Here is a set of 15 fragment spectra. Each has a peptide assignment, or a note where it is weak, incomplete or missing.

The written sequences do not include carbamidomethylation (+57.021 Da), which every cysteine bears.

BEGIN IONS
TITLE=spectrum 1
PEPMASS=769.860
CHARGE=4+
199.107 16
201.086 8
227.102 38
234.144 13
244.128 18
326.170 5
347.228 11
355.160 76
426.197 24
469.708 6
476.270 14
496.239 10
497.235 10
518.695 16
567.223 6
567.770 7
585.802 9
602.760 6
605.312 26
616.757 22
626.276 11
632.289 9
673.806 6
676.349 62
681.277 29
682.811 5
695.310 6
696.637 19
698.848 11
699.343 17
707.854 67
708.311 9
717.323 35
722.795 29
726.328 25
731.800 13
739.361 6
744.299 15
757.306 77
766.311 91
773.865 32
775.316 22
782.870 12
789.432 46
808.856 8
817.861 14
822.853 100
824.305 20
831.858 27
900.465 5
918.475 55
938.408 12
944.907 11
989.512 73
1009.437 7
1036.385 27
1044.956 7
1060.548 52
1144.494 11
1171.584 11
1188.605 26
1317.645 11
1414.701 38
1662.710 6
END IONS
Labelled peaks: 234.14 y2 +SK, 347.23 y3 +L, 476.27 y4 +E, 605.31 y5 +E, 676.35 y6 +A, 789.43 y7 +I, 918.48 y8 +E, 989.51 y9 +A, 1060.55 y10 +A, 1188.61 y11 +Q, 1317.65 y12 +E, 1414.70 y13 +P, 707.85 y13++, 824.31 b6, 1036.39 b8 +PD, 518.70 b8++, 567.22 b9++ +P, 616.76 b10++ +V, 681.28 b11++ +E, 731.80 b12++ +T, 775.32 b13++ +S, 1662.71 b14 +I, 831.86 b14++, 944.91 b16++ +PE, 696.64 b18+++ +QA, 1144.49 b20++ +AE, 900.47 y8-H2O, 1171.58 y11-NH3, 585.80 y11-H2O++, 698.85 y13-H2O++, 699.34 y13-NH3++, 726.33 b6-H3PO4, 938.41 b8-H3PO4, 469.71 b8-H3PO4++, 567.77 b10-H3PO4++, 632.29 b11-H3PO4++, 682.81 b12-H3PO4++, 722.80 b12-H2O++, 766.31 b13-H2O++, 782.87 b14-H3PO4++, 822.85 b14-H2O++, 199.11 int(PE-CO), 201.09 int(AE), 227.10 int(PE), 326.17 int(PVE), 355.16 int(PEQ), 426.20 int(PEQA), 497.24 int(PEQAA), 626.28 int(PEQAAE)
Sequence: RFSS[+79.9663]EHPDPVETSIPEQAAEIAEELSK, probability 50%; else RFS[+79.9663]SEHPDPVETSIPEQAAEIAEELSK, probability 50%
Positional isomers that this scan does not fully resolve.
Measured neutral mass: 3075.411 Da

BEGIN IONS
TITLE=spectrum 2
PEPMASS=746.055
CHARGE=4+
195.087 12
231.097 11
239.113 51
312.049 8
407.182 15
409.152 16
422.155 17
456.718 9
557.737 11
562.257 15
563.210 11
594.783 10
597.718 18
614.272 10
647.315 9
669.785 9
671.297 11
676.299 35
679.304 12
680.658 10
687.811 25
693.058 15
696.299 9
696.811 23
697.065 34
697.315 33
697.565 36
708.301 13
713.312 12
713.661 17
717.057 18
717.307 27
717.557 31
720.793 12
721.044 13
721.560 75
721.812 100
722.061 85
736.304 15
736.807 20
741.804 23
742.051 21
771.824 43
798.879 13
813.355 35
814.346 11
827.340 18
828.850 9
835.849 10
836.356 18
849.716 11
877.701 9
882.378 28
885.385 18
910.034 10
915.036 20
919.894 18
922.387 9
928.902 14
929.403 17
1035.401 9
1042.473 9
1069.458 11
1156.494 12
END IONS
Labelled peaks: none made
Sequence: not identified
Measured neutral mass: 2980.191 Da

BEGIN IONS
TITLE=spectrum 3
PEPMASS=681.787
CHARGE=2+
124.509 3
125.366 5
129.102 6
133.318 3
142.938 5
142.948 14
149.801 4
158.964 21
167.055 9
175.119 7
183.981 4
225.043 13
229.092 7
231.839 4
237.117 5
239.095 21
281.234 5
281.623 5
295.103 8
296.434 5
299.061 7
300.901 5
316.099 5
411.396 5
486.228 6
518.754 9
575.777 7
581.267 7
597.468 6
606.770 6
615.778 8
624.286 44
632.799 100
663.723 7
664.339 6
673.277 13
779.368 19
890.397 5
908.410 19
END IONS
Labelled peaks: 175.12 y1 +R, 229.09 b2 +NN, 486.23 b4 +KE, 664.34 y5-H3PO4, 779.37 y6-H3PO4, 908.41 y7-H3PO4, 518.75 y8-H3PO4++, 575.78 y9-H3PO4++, 615.78 y9-H2O++, 632.80 parent-H3PO4++, 673.28 parent-NH3++
Sequence: NNKEDS[+79.9663]YKER, probability 99%
Elemental formula: C52H84N17O24P; Measured neutral mass: 1361.559 Da; Order not shown by the fragments: K3-E4, D5-E9

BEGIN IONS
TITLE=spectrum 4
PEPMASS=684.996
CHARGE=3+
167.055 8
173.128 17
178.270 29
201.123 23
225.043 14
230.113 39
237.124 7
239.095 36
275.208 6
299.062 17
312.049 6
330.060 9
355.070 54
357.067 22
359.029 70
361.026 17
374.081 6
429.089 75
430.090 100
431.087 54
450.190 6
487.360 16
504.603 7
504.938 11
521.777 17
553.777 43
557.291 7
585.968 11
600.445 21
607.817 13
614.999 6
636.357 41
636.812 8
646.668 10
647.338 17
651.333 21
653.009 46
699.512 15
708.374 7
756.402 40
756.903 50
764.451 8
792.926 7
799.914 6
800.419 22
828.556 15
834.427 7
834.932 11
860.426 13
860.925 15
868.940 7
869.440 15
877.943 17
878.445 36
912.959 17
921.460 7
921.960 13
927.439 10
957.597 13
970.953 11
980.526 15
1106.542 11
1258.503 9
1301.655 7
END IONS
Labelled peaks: 636.36 y5, 764.45 y6 +K, 980.53 y8 +SE, 607.82 y10++ +SF, 1301.66 y11 +S, 651.33 y11++, 756.40 y13++ +PL, 799.91 y14++ +S, 201.12 b2 +LS, 834.43 y15-H3PO4++, 877.94 y16-H3PO4++, 921.46 y17-H3PO4++, 173.13 a2, 756.90 y13++ iso1, 834.93 y15-H3PO4++ iso1, 921.96 y17-H3PO4++ iso1
Sequence: LSSS[+79.9663]SPLSSFSEKPHLNR, probability 45%; else LSSSS[+79.9663]PLSSFSEKPHLNR, probability 35%; else LSS[+79.9663]SSPLSSFSEKPHLNR, probability 15%
Positional isomers that this scan does not fully resolve.
Measured neutral mass: 2051.966 Da

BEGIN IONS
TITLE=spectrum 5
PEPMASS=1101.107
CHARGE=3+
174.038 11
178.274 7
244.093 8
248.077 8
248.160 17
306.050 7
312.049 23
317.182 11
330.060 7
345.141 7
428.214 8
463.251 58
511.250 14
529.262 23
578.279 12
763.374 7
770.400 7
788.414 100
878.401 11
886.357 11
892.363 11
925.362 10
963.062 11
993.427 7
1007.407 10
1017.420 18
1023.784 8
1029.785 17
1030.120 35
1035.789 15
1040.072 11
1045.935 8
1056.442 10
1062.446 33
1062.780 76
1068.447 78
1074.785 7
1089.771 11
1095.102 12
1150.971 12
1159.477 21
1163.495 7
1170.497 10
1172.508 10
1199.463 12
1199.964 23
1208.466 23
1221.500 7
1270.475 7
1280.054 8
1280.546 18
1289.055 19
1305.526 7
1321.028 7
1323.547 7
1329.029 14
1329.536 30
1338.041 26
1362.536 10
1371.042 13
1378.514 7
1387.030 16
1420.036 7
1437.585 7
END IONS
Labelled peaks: 248.16 y2 +TK, 463.25 y4 +SQ, 578.28 y5 +D, 788.41 y7 +PL, 1170.50 y11, 1387.03 y24++, 428.21 b4, 529.26 b5 +T, 763.37 b7 +PH, 878.40 b8 +D, 993.43 b9 +D, 1323.55 b12 +NSE, 1437.59 b13 +N, 1362.54 b24++, 1420.04 b25++ +D, 770.40 y7-H2O, 1338.04 y24-H3PO4++, 1378.51 y24-NH3++, 511.25 b5-H2O, 1305.53 b12-H2O, 1017.42 b18-H3PO4++, 1045.94 b19-H3PO4++, 1208.47 b22-H3PO4++, 1371.04 b25-H3PO4++, 1068.45 parent-H3PO4+++, 1095.10 parent-H2O+++, 244.09 int(DQ), 345.14 int(DQT)
Sequence: LADQTPHDDNSENCPNRS[+79.9663]GGST[+79.9663]PLDSQTK, probability 75%; else LADQTPHDDNSENCPNRS[+79.9663]GGS[+79.9663]TPLDSQTK, probability 20%
Positional isomers that this scan does not fully resolve.
Measured neutral mass: 3300.299 Da

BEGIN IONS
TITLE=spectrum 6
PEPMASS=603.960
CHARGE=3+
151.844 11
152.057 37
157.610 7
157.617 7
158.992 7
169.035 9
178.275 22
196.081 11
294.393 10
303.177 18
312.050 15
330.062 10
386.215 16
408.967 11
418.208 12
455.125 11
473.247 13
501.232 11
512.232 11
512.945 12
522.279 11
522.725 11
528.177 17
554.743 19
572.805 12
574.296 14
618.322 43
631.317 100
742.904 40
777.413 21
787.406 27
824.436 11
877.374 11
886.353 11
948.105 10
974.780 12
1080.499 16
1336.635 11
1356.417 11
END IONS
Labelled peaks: 386.22 y3 +PNR, 473.25 y4 +S, 574.30 y5 +T, 631.32 y6 +G, 787.41 y8 +GV, 572.81 y11++ +PLF, 742.90 y14++ +PSR, 1080.50 b10, 777.41 y15-H3PO4++
Sequence: ASS[+79.9663]PSRPLFGVGTSPNR, probability 95%
Elemental formula: C74H121N24O27P; Measured neutral mass: 1808.858 Da; Order not shown by the fragments: A1-S3, P4-R6, P7-F9, P15-R17

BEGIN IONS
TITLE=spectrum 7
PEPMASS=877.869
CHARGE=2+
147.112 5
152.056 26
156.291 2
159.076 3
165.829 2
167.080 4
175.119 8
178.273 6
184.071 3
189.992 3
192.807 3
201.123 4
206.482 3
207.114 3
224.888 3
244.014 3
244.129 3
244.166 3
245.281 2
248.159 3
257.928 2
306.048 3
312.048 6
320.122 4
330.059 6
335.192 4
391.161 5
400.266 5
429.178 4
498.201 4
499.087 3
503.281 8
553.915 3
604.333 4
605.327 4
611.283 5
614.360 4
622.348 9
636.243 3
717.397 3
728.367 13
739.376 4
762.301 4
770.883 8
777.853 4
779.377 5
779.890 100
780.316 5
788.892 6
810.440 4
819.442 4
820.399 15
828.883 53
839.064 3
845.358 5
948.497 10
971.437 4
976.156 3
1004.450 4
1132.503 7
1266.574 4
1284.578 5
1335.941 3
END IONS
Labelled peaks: 147.11 y1 +K, 248.16 y2 +T, 335.19 y3 +S, 503.28 y5 +PA, 604.33 y6 +T, 820.40 y8 +SE, 948.50 y9 +K, 622.35 y12-H3PO4++, 429.18 b4-H3PO4, 828.88 parent-H3PO4++
Sequence: MS[+79.9663]DLS[+79.9663]LKSETPASTK, probability 99%
Elemental formula: C66H117N17O32P2S; Measured neutral mass: 1753.723 Da; Order not shown by the fragments: M1-L6, S8-E9, P11-A12

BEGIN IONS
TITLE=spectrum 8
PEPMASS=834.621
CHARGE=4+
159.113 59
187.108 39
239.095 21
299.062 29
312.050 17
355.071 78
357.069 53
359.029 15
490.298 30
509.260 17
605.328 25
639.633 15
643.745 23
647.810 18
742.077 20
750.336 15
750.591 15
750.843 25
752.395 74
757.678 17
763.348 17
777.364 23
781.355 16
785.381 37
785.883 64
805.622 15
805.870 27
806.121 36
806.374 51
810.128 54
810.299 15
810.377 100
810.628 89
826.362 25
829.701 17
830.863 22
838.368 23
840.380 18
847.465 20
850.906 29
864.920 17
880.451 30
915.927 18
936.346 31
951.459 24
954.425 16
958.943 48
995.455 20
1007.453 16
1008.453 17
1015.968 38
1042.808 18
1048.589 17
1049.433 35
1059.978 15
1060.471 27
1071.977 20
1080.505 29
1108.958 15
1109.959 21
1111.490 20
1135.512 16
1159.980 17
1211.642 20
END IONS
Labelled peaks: none made
Sequence: not identified
Measured neutral mass: 3334.455 Da

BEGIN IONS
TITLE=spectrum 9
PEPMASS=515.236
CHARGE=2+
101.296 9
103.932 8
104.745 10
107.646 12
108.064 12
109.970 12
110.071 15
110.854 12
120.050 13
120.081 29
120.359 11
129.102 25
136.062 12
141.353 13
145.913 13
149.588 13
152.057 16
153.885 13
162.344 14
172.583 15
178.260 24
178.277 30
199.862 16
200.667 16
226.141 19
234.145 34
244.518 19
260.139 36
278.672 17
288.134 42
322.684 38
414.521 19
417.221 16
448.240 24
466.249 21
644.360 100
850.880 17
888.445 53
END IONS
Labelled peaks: none made
Sequence: no confident match
Measured neutral mass: 1028.457 Da

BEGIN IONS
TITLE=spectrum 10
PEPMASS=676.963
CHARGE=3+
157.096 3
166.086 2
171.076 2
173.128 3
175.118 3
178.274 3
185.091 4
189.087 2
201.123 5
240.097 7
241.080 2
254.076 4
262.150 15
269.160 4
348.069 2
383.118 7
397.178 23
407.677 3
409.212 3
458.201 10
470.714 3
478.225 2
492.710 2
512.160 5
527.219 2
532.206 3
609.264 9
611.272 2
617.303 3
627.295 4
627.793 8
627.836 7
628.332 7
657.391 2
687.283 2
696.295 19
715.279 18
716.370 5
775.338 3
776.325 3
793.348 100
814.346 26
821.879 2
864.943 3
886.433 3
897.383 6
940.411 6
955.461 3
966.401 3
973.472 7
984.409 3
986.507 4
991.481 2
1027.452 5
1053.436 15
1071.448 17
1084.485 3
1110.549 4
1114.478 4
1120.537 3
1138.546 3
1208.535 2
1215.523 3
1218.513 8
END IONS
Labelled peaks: 175.12 y1 +R, 262.15 y2 +S, 478.23 y4 +TD, 609.26 y5 +M, 696.30 y6 +S, 793.35 y7 +P, 397.18 y7++, 940.41 y8 +F, 470.71 y8++, 1027.45 y9 +S, 1114.48 y10 +S, 1215.52 y11 +T, 715.28 b5, 814.35 b6 +V, 407.68 b6++, 458.20 b7++ +T, 776.33 b13++, 775.34 y7-H2O, 617.30 b5-H3PO4, 716.37 b6-H3PO4, 897.38 b7-H2O, 409.21 b7-H3PO4++, 984.41 b8-H2O, 492.71 b8-H2O++, 991.48 b9-H3PO4, 1071.45 b9-H2O, 1138.55 b10-H3PO4, 1218.51 b10-H2O, 687.28 a5, 157.10 int(PS-CO), 171.08 int(TS-H2O), 173.13 int(VT-CO), 185.09 int(PS), 189.09 int(TS), 201.12 int(VT), 532.21 int(PSMTD)
Sequence: RYS[+79.9663]EVVTSSFPSMTDSR, probability 99%
Elemental formula: C82H130N23O33PS; Measured neutral mass: 2027.867 Da; Order not shown by the fragments: R1-V5, T14-D15

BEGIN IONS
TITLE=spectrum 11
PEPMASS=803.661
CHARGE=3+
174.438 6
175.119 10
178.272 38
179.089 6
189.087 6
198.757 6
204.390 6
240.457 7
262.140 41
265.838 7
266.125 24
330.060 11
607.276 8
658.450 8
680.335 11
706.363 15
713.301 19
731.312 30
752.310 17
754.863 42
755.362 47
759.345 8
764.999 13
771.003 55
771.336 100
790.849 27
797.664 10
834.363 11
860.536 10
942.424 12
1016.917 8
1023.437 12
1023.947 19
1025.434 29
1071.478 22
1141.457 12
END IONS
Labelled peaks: 262.14 y2 +DK, 189.09 y3++ +D, 680.34 y5 +RF, 942.42 y7 +FD, 1071.48 y8 +E, 266.13 b2 +HQ, 731.31 b6, 1016.92 b16++, 790.85 y13-H3PO4++, 834.36 y14-H3PO4++, 1023.44 y17-H3PO4++, 713.30 b6-H2O, 1141.46 b10-H3PO4, 1025.43 b17-H3PO4++, 771.00 parent-H3PO4+++, 797.66 parent-H2O+++, 771.34 parent-H3PO4+++ iso1, 1023.95 y17-H3PO4++ iso1
Sequence: HQNTYSPEDS[+79.9663]VEFDRFDDK, probability 95%
Elemental formula: C100H142N27O41P; Measured neutral mass: 2407.961 Da; Order not shown by the fragments: H1-Q2, N3-S6, P7-V11, F13-D14, R15-F16, D18-K19

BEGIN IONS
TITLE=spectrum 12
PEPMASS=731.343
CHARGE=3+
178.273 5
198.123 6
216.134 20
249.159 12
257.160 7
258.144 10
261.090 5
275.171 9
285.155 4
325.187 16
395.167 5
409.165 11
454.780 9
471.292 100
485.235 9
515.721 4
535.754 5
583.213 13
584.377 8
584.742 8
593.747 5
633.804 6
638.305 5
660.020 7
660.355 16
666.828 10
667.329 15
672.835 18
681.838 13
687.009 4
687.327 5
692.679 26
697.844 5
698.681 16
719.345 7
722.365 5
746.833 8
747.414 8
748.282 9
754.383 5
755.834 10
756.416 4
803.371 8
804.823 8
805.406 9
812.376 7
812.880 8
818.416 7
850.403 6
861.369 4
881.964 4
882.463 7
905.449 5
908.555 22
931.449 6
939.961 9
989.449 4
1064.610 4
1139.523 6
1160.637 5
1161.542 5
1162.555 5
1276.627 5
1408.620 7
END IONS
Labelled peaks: 275.17 y2 +QK, 471.29 y4 +PV, 584.38 y5 +I, 908.56 y8 +PNL, 454.78 y8++, 1276.63 y11 +NSS[+79.9663], 805.41 y14++ +PHV, 905.45 y16++ +AE, 216.13 b2 +SK, 583.21 b5 +S[+79.9663]AE, 409.17 b7++ +PH, 515.72 b9++ +VN, 748.28 b13++, 804.82 b14++ +L, 861.37 b15++ +I, 257.16 y2-H2O, 258.14 y2-NH3, 1064.61 y10-H3PO4, 756.42 y14-H3PO4++, 939.96 y17-H3PO4++, 198.12 b2-H2O, 285.16 b3-H3PO4, 485.24 b5-H3PO4, 719.35 b7-H3PO4, 818.42 b8-H3PO4, 593.75 b11-H3PO4++, 755.83 b14-H3PO4++, 812.38 b15-H3PO4++, 698.68 parent-H3PO4+++, 325.19 int(PNL), 812.88 b15-H3PO4++ iso1
Sequence: SKS[+79.9663]AEPHVNSS[+79.9663]PNLIPVQK, probability 75%; else SKS[+79.9663]AEPHVNS[+79.9663]SPNLIPVQK, probability 20%
Positional isomers that this scan does not fully resolve.
Measured neutral mass: 2191.007 Da

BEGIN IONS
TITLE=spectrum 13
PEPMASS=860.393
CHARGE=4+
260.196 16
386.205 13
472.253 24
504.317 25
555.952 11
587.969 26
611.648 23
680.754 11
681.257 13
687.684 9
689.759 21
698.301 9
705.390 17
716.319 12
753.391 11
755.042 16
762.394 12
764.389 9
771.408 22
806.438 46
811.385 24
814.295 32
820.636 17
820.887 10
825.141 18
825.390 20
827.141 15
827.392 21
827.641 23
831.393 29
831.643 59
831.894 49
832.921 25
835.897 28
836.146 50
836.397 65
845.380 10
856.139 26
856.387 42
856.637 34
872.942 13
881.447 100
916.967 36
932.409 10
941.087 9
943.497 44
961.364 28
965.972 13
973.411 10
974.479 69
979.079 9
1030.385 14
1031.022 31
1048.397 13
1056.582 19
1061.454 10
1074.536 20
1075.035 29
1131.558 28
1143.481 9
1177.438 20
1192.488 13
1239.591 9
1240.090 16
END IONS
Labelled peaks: 260.20 y2 +LK, 504.32 y4 +PF, 705.39 y6 +SN, 806.44 y7 +T, 943.50 y8 +H, 472.25 y8++, 1056.58 y9 +I, 764.39 y13++, 832.92 y14++ +H, 881.45 y15++ +P, 587.97 y15+++, 916.97 y16++ +A, 611.65 y16+++, 974.48 y17++ +D, 1031.02 y18++ +L, 687.68 y18+++, 1074.54 y19++ +S, 1131.56 y20++ +N, 1239.59 y22++ +SE, 814.30 b7, 961.36 b8 +F, 1048.40 b9 +S, 1177.44 b10 +E, 689.76 b12++ +NS, 979.08 b26+++, 872.94 y15-NH3++, 965.97 y17-NH3++, 386.21 b4-H3PO4, 681.26 b6-H2O, 716.32 b7-H3PO4, 1030.39 b9-H2O, 680.75 b12-H2O++, 835.90 parent-H3PO4++++, 856.14 parent-NH3++++, 836.15 parent-H3PO4++++ iso1, 836.40 parent-H3PO4++++ iso2, 856.39 parent-NH3++++ iso1, 856.64 parent-NH3++++ iso2, 1075.04 y19++ iso1, 1240.09 y22++ iso1
Sequence: KS[+79.9663]TSTNDFSENSLDAPHDQEVIHTSNPFLK, probability 40%; else KSTS[+79.9663]TNDFSENSLDAPHDQEVIHTSNPFLK, probability 35%; else KST[+79.9663]STNDFSENSLDAPHDQEVIHTSNPFLK, probability 15%; else KSTST[+79.9663]NDFSENSLDAPHDQEVIHTSNPFLK, probability 10%
Positional isomers that this scan does not fully resolve.
Measured neutral mass: 3437.543 Da

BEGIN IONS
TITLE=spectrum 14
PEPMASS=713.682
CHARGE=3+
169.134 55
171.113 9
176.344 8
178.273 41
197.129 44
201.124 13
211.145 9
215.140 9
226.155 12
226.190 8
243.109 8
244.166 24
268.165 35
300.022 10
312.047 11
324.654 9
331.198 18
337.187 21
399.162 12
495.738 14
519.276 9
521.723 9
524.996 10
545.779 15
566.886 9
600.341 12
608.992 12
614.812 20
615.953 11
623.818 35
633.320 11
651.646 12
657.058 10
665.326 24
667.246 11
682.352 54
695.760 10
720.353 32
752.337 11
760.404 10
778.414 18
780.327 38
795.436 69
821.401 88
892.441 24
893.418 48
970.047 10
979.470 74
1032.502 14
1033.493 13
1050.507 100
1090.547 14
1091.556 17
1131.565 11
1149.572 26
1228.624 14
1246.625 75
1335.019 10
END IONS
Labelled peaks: 244.17 y2 +PK, 331.20 y3 +S, 519.28 y5 +TS, 633.32 y6 +N, 720.35 y7 +S, 821.40 y8 +T, 892.44 y9 +A, 979.47 y10 +S, 1050.51 y11 +A, 1149.57 y12 +V, 1246.63 y13 +P, 623.82 y13++, 243.11 b2 +NQ, 667.25 b6, 780.33 b7 +L, 893.42 b8 +I, 226.16 y2-H2O, 1032.50 y11-H2O, 1131.57 y12-H2O, 1228.62 y13-H2O, 614.81 y13-H2O++, 399.16 b4-H3PO4, 682.35 b7-H3PO4, 795.44 b8-H3PO4, 752.34 a7, 169.13 int(PV-CO), 171.11 int(LG), 197.13 int(PV), 211.15 int(IP), 268.17 int(PVA), 1033.49 y11-H2O iso1
Sequence: NQSS[+79.9663]LGLIPVASATSNTSSPK, probability 55%; else NQS[+79.9663]SLGLIPVASATSNTSSPK, probability 45%
Positional isomers that this scan does not fully resolve.
Measured neutral mass: 2138.024 Da

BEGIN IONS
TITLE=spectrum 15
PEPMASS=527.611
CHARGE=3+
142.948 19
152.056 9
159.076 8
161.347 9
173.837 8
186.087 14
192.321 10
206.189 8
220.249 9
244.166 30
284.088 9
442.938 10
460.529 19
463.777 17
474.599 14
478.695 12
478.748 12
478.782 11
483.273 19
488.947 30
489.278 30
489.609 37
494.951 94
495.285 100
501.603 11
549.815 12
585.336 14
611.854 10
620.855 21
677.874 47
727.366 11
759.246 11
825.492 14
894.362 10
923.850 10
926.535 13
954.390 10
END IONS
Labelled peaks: 244.17 y2 +PK, 825.49 y8-H3PO4, 926.54 y9-H3PO4, 463.78 y9-H3PO4++, 549.82 y11-H3PO4++, 585.34 y12-H3PO4++, 620.86 y13-H3PO4++, 677.87 y14-H3PO4++, 494.95 parent-H3PO4+++, 495.29 parent-H3PO4+++ iso1
Sequence: KNAAATTGAS[+79.9663]QKKPK, probability 95%
Elemental formula: C63H114N21O24P; Measured neutral mass: 1579.811 Da; Order not shown by the fragments: K1-K13, P14-K15

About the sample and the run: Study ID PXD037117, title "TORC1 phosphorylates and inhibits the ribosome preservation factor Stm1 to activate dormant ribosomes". Species in the dataset: Saccharomyces cerevisiae and Homo sapiens. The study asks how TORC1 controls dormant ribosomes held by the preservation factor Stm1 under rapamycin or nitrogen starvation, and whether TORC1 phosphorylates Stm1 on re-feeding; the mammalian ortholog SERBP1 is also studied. Measurements were performed with Orbitrap Fusion Lumos as the instrument.